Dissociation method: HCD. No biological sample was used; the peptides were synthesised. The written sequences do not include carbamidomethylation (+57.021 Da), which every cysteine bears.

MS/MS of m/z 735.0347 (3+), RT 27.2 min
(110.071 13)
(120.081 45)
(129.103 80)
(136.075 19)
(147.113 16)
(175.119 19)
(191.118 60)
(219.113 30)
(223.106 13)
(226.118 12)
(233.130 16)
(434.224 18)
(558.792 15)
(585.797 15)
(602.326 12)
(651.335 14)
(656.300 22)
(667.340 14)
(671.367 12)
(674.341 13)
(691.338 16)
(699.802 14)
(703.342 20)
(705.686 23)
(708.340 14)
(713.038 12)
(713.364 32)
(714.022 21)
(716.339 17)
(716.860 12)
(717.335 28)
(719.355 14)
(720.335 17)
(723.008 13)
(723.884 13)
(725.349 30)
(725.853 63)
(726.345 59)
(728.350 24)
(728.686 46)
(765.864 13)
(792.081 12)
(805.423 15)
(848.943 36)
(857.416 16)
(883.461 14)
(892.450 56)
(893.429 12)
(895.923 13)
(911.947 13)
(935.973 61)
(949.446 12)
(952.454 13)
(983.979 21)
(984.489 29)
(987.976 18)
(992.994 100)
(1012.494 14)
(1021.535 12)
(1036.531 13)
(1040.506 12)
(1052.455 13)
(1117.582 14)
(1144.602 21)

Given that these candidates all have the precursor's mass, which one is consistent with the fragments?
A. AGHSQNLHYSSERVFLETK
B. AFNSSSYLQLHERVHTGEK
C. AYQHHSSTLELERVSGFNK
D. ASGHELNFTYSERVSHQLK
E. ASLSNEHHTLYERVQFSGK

Candidate B. Matches (b and y ions) = 4 for A, 9 for B, 3 for C, 1 for D and 1 for E.

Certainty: 99%
Fragment ions:
- 110.071: Imm-H
- 120.081: Imm-F
- 129.103: y1-H2O
- 136.075: Imm-Y
- 147.113: y1
- 191.118: a2
- 219.113: b2
- 434.224: y4
- 723.884: y12++
- 805.423: y13++
- 848.943: y14++
- 883.461: y15-H2O++
- 892.450: y15++
- 935.973: b16++
- 983.979: y17-H2O++
- 984.489: y17-NH3++
- 992.994: y17++